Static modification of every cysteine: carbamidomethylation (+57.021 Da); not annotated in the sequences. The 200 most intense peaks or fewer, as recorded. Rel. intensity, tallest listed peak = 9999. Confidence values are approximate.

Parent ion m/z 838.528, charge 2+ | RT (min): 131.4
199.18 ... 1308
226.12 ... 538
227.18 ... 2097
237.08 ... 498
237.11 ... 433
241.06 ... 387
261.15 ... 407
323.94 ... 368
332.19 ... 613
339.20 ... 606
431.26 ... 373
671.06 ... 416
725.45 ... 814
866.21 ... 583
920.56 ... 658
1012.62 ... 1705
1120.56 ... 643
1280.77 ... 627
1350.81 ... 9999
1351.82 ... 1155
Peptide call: LLVPGALGGLAGLLVANK
Confidence: 90%
Molecular formula: C78H138N20O20 | Calculated mass: 1675.0396 Da | Explained intensity: 76% | Bonds covered: 6 of 17 | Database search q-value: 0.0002 | Neutral mass: 1675.041 Da
Fragment matches:
261.15 y2
332.19 y3
431.26 y4
1012.62 y11
1350.81 y15
725.45 y16^2
227.18 b2
199.18 a2
226.12 internal-PGA
339.20 internal-PGAL

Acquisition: The sample was taken from Salmonella enterica subsp. enterica serovar Typhimurium str. 14028S. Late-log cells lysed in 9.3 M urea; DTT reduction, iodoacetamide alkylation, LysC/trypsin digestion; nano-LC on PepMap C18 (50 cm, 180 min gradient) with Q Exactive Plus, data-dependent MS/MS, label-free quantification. The digest was prepared with trypsin.